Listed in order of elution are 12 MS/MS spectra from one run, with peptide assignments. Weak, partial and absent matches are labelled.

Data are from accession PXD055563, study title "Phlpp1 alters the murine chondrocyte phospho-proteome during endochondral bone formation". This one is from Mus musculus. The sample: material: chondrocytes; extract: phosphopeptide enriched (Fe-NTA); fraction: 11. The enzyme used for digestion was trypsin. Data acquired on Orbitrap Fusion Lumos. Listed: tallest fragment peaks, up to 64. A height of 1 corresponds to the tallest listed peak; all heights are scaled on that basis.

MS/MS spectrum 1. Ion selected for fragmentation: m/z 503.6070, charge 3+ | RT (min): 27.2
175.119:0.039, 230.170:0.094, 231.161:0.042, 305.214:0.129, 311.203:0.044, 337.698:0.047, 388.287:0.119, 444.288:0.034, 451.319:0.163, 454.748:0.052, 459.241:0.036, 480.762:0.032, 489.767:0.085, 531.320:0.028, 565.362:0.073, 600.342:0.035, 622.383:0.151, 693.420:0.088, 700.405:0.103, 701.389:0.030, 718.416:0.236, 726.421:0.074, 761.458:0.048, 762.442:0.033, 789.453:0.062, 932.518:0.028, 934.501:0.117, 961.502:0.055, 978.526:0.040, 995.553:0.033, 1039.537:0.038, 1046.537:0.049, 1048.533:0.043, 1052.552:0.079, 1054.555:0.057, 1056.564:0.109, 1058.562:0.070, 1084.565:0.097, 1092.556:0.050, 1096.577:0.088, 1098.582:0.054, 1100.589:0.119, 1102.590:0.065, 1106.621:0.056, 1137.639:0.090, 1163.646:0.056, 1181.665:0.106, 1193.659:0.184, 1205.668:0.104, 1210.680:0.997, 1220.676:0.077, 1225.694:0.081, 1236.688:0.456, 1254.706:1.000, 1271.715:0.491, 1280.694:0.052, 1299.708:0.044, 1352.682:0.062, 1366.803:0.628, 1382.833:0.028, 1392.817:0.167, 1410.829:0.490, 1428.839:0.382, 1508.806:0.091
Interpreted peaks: y1 (451.319), y2 (565.362), y3 (622.383), y4 (693.420), b1²⁺ (231.161), y5-H3PO4 (762.442), b2-NH3 (531.320), b4-H3PO4 (718.416), b5-H3PO4 (789.453), b7-H3PO4²⁺ (480.762), precursor (1508.806), intact tag (305.214)
Proposed peptide: [TMTpro]-RSTS[Phospho]AGNK[TMTpro] (confidence 65%) or [TMTpro]-RST[Phospho]SAGNK[TMTpro] (confidence 20%)

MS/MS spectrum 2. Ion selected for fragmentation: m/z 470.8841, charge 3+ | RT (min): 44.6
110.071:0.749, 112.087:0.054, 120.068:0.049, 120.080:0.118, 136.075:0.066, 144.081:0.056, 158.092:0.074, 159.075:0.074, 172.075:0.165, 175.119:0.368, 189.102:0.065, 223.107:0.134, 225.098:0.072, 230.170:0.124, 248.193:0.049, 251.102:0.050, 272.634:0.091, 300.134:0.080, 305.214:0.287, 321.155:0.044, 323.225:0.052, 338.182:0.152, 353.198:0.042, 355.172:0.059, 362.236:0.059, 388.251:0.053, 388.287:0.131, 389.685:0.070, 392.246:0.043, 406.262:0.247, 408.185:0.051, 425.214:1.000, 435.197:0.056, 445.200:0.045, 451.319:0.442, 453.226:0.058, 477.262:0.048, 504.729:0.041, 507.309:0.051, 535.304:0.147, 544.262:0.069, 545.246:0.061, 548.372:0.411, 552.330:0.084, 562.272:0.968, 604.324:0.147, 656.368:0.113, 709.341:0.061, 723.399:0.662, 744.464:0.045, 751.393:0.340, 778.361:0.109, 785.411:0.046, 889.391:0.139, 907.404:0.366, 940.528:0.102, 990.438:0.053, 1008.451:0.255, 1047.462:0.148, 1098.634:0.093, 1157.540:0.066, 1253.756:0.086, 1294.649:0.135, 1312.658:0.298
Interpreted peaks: y1 (175.119), y2 (338.182), y3 (425.214), y4 (562.272), y5 (709.341), y5²⁺ (355.172), b1 (406.262), b2 (535.304), y1-NH3 (158.092), y2-NH3 (321.155), y3-NH3 (408.185), y4-H2O (544.262), y4-NH3 (545.246), y4-H2O²⁺ (272.634), y6-H3PO4 (778.361), y6-H3PO4²⁺ (389.685), y7-H3PO4 (907.404), b3-H3PO4 (604.324), b4-H3PO4 (751.393), a2 (507.309), int(SY-CO) (223.107), int(HS) (225.098), int(SY) (251.102), H immonium (110.071), R-NH3 immonium (112.087), F immonium (120.080), Y immonium (136.075), intact tag (305.214)
Proposed peptide: [TMTpro]-TES[Phospho]FHSYR (confidence 99%)

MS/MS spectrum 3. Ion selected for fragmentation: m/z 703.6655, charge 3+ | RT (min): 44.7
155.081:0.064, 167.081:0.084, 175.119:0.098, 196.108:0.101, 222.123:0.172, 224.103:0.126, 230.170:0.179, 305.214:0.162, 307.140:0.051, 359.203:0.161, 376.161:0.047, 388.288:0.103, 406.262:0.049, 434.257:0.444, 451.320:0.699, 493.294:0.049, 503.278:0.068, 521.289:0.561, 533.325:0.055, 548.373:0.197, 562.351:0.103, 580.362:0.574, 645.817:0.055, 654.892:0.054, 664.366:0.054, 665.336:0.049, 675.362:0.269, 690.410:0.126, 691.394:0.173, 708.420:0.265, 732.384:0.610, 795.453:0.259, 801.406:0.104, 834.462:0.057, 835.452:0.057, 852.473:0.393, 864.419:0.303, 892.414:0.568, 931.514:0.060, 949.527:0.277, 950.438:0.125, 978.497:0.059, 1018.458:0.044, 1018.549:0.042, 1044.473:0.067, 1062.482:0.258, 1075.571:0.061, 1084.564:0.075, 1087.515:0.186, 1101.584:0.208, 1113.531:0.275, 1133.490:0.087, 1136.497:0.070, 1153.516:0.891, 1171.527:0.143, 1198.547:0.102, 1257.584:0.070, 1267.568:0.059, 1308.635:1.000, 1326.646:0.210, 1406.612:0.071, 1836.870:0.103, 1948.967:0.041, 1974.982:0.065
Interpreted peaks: y1 (451.320), y2 (580.362), y3 (708.420), y4 (795.453), y5 (852.473), y6 (949.527), b1 (434.257), b2 (521.289), b4 (675.362), b5 (732.384), b6 (892.414), y2-H2O (562.351), y3-H2O (690.410), y3-NH3 (691.394), y5-H2O (834.462), y5-NH3 (835.452), y6-H2O (931.514), y7-H3PO4 (1018.549), b2-H2O (503.278), b8-H3PO4 (1062.482), a1 (406.262), a2 (493.294), a6 (864.419), int(PG) (155.081), intact tag (305.214)
Proposed peptide: [TMTpro]-ESPGGC[Carbamidomethyl]TS[Phospho]PGSQEK[TMTpro] (confidence 95%)

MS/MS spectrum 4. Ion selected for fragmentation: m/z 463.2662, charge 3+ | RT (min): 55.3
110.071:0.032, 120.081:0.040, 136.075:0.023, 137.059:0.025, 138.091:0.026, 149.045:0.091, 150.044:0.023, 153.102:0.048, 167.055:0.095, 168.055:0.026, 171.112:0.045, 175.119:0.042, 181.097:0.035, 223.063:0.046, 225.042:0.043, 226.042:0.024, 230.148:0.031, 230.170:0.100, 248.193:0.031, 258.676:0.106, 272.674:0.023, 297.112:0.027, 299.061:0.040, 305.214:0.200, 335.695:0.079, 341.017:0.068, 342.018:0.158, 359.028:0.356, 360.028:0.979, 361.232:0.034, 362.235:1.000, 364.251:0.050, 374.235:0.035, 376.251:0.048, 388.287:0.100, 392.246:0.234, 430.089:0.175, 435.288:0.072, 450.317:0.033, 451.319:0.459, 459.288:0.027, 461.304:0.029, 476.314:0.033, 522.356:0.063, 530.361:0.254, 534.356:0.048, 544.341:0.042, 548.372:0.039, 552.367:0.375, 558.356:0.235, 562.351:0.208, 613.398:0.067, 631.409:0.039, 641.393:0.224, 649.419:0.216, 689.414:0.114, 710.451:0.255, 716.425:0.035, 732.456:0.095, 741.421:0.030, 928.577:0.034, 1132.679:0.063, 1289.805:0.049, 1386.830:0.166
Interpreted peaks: y1 (451.319), y2 (552.367), y3 (649.419), b1 (362.235), b2 (459.288), b3 (558.356), y2-H2O (534.356), y3-H2O (631.409), y4-H3PO4 (732.456), y6-H3PO4 (928.577), b4-H3PO4 (641.393), a3 (530.361), intact tag (305.214)
Proposed peptide: [TMTpro]-GPVT[Phospho]PTK[TMTpro] (confidence 99%)

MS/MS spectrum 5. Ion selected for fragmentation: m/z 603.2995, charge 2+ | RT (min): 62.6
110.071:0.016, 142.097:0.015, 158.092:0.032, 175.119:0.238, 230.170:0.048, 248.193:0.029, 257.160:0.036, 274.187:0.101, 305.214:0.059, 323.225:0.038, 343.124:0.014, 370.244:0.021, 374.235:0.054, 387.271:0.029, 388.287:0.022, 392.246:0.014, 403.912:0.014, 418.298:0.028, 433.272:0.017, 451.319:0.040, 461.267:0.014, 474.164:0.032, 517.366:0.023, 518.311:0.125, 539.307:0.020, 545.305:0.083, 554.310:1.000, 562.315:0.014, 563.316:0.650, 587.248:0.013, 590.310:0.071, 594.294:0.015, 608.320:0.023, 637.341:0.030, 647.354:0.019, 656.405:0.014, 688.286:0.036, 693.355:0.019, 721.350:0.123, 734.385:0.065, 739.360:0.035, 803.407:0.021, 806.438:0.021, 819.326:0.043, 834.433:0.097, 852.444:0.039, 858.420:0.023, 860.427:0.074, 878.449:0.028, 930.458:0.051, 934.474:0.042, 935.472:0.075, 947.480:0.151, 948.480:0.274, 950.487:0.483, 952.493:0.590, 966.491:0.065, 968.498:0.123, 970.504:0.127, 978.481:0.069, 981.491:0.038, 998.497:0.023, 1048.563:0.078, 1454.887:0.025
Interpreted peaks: y1 (175.119), y2 (274.187), y3 (387.271), y4 (518.311), y5 (647.354), y6 (734.385), b3 (688.286), b4 (819.326), y1-NH3 (158.092), y2-NH3 (257.160), y3-NH3 (370.244), b2-H3PO4 (461.267), b3-H3PO4 (590.310), b4-H3PO4 (721.350), b5-H3PO4 (834.433), precursor-H3PO4²⁺ (554.310), precursor-H2O²⁺ (594.294), intact tag (305.214)
Proposed peptide: [TMTpro]-S[Phospho]SEMLVR (confidence 85%) or [TMTpro]-SS[Phospho]EMLVR (confidence 10%)

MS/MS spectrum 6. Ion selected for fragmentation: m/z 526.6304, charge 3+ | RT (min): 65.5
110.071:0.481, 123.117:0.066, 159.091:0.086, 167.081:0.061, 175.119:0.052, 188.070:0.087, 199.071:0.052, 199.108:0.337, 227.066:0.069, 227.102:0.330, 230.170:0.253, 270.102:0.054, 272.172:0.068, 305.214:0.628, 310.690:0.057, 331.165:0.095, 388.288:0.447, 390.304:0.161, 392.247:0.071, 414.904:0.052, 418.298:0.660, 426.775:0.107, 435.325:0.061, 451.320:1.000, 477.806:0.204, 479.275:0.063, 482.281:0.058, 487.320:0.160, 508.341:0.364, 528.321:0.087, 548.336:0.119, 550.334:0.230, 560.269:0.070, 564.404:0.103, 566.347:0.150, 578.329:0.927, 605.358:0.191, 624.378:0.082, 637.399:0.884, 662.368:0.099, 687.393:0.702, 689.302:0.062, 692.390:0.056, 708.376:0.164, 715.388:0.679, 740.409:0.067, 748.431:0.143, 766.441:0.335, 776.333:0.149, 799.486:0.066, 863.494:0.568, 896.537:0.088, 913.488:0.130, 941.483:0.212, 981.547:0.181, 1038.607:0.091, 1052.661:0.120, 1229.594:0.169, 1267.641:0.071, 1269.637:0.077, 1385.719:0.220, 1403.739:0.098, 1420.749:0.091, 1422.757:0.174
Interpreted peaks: y1 (451.320), y2 (637.399), y3 (766.441), y4 (863.494), b1 (418.298), b2 (578.329), b3 (715.388), b5 (941.483), y2-NH3²⁺ (310.690), y3-H2O (748.431), a1 (390.304), a2 (550.334), a3 (687.393), a5 (913.488), int(PE-CO) (199.108), int(PE) (227.102), H immonium (110.071), W immonium (159.091), intact tag (305.214)
Proposed peptide: [TMTpro]-LC[Carbamidomethyl]HPEWK[TMTpro] (confidence 99%)

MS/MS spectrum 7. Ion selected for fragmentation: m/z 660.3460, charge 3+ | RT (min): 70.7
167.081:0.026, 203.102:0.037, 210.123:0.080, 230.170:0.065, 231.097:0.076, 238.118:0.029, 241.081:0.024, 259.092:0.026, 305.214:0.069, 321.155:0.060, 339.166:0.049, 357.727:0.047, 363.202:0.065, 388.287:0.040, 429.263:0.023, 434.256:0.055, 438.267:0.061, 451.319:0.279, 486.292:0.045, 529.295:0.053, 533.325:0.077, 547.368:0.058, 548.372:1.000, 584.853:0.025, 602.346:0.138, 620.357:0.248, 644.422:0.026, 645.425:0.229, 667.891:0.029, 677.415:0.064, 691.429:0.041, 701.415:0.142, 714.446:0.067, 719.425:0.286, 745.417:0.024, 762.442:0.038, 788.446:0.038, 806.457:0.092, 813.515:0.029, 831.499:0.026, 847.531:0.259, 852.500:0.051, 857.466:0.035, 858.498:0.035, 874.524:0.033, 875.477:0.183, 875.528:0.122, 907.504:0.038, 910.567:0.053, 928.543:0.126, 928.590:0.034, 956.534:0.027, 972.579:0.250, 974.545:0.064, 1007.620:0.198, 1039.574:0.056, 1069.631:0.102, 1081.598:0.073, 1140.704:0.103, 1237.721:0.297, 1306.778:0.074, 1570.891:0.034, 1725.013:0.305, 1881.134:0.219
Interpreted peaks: y1 (451.319), y2 (548.372), y3 (677.415), y5 (907.504), b1 (434.256), b2 (533.325), b3 (620.357), b4 (719.425), b5 (806.457), b3-H2O (602.346), b4-H2O (701.415), b5-H2O (788.446), b6-H3PO4 (875.477), b7-H3PO4 (974.545), a4 (691.429), int(TE-CO) (203.102), int(TE) (231.097), int(EE-H2O) (241.081), int(EE) (259.092), intact tag (305.214)
Proposed peptide: [TMTpro]-EVSVSS[Phospho]VTEEPK[TMTpro] (confidence 55%) or [TMTpro]-EVSVS[Phospho]SVTEEPK[TMTpro] (confidence 40%)

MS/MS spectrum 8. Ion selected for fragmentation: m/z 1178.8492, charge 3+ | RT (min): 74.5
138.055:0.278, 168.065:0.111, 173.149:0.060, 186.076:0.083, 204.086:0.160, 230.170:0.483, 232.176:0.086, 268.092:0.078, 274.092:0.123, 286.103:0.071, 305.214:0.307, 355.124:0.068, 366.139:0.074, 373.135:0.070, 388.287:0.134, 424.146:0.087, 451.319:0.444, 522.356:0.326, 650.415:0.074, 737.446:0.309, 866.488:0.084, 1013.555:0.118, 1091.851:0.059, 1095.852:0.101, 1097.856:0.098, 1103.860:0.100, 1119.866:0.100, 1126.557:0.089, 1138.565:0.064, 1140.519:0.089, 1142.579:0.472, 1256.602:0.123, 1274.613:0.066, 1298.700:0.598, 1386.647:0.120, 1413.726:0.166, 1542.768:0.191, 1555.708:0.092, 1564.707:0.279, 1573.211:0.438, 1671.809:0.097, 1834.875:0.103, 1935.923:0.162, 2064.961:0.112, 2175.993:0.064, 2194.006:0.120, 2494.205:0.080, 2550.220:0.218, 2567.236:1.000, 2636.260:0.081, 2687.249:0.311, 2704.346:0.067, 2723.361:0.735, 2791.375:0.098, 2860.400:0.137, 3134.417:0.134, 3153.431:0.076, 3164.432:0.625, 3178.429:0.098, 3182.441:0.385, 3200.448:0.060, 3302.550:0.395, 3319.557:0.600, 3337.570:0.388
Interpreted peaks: y1 (451.319), y2 (522.356), y3 (650.415), y4 (737.446), y5 (866.488), y6 (1013.555), y8 (1298.700), y9 (1413.726), y10 (1542.768), y11 (1671.809), y12 (1834.875), y13 (1935.923), y14 (2064.961), y15 (2194.006), y17 (2723.361), y15-H2O (2175.993), y21-NH3 (3134.417), b3-H3PO4 (286.103), b4-H3PO4 (373.135), intact tag (305.214)
Proposed peptide: [Acetyl]-S[Phospho]SSSSSS[Phospho]PK[TMTpro]EETYEEDREFESQAK[TMTpro] (confidence 30%) or [Acetyl]-SS[Phospho]SSSSS[Phospho]PK[TMTpro]EETYEEDREFESQAK[TMTpro] (confidence 10%) or [Acetyl]-SSS[Phospho]SSSS[Phospho]PK[TMTpro]EETYEEDREFESQAK[TMTpro] (confidence 10%) or [Acetyl]-SSSS[Phospho]SSS[Phospho]PK[TMTpro]EETYEEDREFESQAK[TMTpro] (confidence 10%)

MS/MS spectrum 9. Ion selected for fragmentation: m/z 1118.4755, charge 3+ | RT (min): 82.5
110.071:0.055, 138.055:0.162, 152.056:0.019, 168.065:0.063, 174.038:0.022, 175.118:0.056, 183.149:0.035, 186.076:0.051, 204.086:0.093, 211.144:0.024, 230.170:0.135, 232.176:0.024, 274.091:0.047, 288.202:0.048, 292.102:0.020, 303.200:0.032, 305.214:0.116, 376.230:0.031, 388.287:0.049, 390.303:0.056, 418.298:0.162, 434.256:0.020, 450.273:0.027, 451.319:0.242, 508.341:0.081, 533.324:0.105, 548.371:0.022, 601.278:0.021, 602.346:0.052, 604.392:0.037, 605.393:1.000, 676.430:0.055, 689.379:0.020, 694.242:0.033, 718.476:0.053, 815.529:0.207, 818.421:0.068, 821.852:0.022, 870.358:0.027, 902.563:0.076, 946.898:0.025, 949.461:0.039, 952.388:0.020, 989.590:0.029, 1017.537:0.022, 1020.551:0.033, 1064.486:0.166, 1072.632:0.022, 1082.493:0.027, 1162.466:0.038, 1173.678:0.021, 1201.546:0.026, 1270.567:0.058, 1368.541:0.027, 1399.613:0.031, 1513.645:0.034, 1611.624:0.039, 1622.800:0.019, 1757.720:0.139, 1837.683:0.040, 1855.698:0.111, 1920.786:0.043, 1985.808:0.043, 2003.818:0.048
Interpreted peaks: y1 (451.319), y2 (508.341), y3 (605.393), y3²⁺ (303.200), y4 (718.476), y5 (815.529), y6 (902.563), y7 (989.590), b1 (418.298), b2 (533.324), b7 (1162.466), y8-CH4SO (1072.632), y9-CH4SO (1173.678), b3-H3PO4 (602.346), b4-H3PO4 (689.379), b5-H3PO4 (818.421), b6-H3PO4 (949.461), b7-H3PO4 (1064.486), b8-H3PO4 (1201.546), b8-H3PO4²⁺ (601.278), b9-H3PO4 (1368.541), b11-H3PO4 (1611.624), b13-H3PO4 (1855.698), a1 (390.303), int(PL-CO) (183.149), int(PL) (211.144), H immonium (110.071), intact tag (305.214)
Proposed peptide: [TMTpro]-LDS[Phospho]SEMDHS[Phospho]ENEDYTM[Oxidation]SSPLPGK[TMTpro] (confidence 80%) or [TMTpro]-LDSS[Phospho]EMDHS[Phospho]ENEDYTM[Oxidation]SSPLPGK[TMTpro] (confidence 15%)

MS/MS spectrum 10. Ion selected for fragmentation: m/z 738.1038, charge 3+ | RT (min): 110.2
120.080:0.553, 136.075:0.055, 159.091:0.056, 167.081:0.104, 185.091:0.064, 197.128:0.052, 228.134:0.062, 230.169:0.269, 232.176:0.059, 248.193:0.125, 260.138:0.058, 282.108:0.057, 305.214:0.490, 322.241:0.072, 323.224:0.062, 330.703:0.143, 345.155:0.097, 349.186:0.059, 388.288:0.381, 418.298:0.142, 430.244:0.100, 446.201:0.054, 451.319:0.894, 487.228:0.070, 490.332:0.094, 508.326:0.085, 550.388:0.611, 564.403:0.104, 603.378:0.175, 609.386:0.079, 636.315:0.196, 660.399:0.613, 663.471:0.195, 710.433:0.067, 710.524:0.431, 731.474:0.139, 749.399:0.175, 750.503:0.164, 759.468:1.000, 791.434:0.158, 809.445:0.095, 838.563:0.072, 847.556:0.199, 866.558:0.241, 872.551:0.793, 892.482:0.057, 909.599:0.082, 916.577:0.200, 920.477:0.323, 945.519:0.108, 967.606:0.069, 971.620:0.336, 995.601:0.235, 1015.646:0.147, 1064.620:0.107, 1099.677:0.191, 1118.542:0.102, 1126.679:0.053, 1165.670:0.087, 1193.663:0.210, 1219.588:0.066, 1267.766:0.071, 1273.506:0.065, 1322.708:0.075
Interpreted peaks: y1 (451.319), y2 (550.388), y3 (663.471), y4 (750.503), y5 (847.556), b1 (418.298), b3 (603.378), b4 (660.399), b5 (759.468), b6 (872.551), b7 (971.620), b8 (1099.677), y6-H3PO4 (916.577), y7-H3PO4 (1015.646), y7-H3PO4²⁺ (508.326), b10-H3PO4 (1267.766), a5 (731.474), int(PS-H2O) (167.081), int(PS) (185.091), int(VQ) (228.134), intact tag (305.214)
Proposed peptide: [TMTpro]-LGQGVLVQVS[Phospho]PSLVK[TMTpro] (confidence 99%)

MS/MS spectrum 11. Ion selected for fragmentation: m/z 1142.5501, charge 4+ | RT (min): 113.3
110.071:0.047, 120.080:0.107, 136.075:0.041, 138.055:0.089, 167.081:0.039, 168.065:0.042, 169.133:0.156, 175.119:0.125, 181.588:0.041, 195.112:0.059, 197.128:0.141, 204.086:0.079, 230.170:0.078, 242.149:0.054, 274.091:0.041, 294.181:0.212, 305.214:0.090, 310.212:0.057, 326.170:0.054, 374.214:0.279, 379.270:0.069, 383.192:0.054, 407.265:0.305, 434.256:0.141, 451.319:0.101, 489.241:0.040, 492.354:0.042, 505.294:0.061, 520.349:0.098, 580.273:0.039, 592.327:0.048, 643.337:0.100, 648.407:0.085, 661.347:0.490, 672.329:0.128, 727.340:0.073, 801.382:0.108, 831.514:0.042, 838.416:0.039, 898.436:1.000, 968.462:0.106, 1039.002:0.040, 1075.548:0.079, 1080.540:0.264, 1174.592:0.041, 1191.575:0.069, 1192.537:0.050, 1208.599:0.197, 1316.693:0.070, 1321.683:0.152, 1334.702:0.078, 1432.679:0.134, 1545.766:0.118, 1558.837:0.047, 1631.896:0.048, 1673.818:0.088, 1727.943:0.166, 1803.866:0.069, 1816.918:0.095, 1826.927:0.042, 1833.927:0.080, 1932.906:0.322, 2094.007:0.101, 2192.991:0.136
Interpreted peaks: y1 (175.119), y4 (374.214), y5 (489.241), y8 (801.382), y9 (898.436), b1 (434.256), b2 (505.294), b3 (592.327), b10 (1432.679), b11 (1545.766), b12 (1673.818), y11-H3PO4 (1080.540), y12-H3PO4 (1208.599), y13-H3PO4 (1321.683), y17-H3PO4 (1727.943), b4-H3PO4 (661.347), b10-H3PO4 (1334.702), b14-H3PO4 (1833.927), b16-H3PO4 (2094.007), int(PV-CO) (169.133), int(PP) (195.112), int(PV) (197.128), int(IQ) (242.149), int(PPV) (294.181), int(PVL) (310.212), int(EPV) (326.170), int(PVEG) (383.192), int(PPVL) (407.265), int(PPVLI) (520.349), int(PPVLIQ) (648.407), H immonium (110.071), intact tag (305.214)
Proposed peptide: [TMTpro]-EASS[Phospho]PPTHIQLQEEMEPVEGPAPPVLIQLS[Phospho]PPNTDAGAR (confidence 90%)

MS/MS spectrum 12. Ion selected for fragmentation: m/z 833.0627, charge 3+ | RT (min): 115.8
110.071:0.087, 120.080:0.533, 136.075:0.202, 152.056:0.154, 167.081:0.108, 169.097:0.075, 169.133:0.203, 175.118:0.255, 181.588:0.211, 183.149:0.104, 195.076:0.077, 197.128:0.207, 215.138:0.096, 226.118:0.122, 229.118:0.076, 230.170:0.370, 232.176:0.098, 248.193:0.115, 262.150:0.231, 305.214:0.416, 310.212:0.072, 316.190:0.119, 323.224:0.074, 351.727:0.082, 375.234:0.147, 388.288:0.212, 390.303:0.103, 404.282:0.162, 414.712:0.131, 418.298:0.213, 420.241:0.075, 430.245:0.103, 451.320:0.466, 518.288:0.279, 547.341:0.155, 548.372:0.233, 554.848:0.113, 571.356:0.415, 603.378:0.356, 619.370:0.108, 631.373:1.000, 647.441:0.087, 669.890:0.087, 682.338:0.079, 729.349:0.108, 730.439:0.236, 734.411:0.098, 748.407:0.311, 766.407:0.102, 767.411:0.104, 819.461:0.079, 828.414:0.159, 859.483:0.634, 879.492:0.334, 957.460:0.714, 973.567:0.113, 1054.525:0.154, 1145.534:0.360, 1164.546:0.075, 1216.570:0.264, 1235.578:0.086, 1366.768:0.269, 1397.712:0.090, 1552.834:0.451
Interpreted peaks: y1 (175.118), y2 (262.150), y3 (375.234), y5 (571.356), b4 (729.349), b5 (828.414), b6 (957.460), y12-H3PO4 (1145.534), y13-H3PO4 (1216.570), b3-H3PO4 (518.288), b4-H3PO4 (631.373), b5-H3PO4 (730.439), b6-H3PO4 (859.483), int(PVL) (310.212), intact tag (305.214)
Proposed peptide: [TMTpro]-SGS[Phospho]IVELLAGGGSSC[Carbamidomethyl]S[Phospho]PVLSR (confidence 55%) or [TMTpro]-S[Phospho]GSIVELLAGGGSSC[Carbamidomethyl]S[Phospho]PVLSR (confidence 15%) or [TMTpro]-SGS[Phospho]IVELLAGGGSS[Phospho]C[Carbamidomethyl]SPVLSR (confidence 10%) or [TMTpro]-SGS[Phospho]IVELLAGGGS[Phospho]SC[Carbamidomethyl]SPVLSR (confidence 10%)